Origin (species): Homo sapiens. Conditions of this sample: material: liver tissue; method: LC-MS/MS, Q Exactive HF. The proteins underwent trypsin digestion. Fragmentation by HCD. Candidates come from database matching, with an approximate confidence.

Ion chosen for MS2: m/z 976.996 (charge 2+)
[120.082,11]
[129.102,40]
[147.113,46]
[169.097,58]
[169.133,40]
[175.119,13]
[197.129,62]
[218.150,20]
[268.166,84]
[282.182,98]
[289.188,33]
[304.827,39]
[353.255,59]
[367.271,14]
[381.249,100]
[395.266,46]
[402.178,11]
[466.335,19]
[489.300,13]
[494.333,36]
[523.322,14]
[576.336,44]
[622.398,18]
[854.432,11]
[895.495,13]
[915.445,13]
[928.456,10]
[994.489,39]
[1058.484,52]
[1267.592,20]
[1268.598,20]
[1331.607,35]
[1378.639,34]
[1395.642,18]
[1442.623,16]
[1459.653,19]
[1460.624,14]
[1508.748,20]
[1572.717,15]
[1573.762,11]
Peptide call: VPALIQC(cam)LGM(ox)YDSSLAAK
Probability correct: 99%
PTMs: carbamidomethylation on C7 and oxidation on M10 | Molecular formula: C85H141N21O27S2 | Matched intensity: 85% | Backbone bonds with an ion: 12 of 17 | From protein: Peroxisomal acyl-coenzyme A oxidase 3 (ACOX3, O15254) | Protein positions: 103-120 | Neutral mass: 1951.977 Da | Stretches of unproven order: V1-P2, C7-L8, G9-M10, Y11-D12, S14-L15
Peak labels: 129.102 (y1-H2O) | 147.113 (y1) | 169.097 (internal PA) | 169.133 (a2) | 197.129 (b2) | 218.150 (y2) | 268.166 (b3) | 282.182 (internal PAL) | 289.188 (y3) | 353.255 (a4) | 381.249 (b4) | 395.266 (internal PALI) | 402.178 (internal IQC(cam)) | 489.300 (y5) | 494.333 (b5) | 523.322 (internal PALIQ) | 576.336 (y6) | 622.398 (b6) | 854.432 (y8) | 895.495 (b8) | 994.489 (y10-CH4SO) | 1058.484 (y10) | 1267.592 (y12-CH4SO) | 1268.598 (y12-CH4SO 13C) | 1331.607 (y12) | 1442.623 (y13-NH3) | 1459.653 (y13) | 1508.748 (y14-CH4SO) | 1572.717 (y14)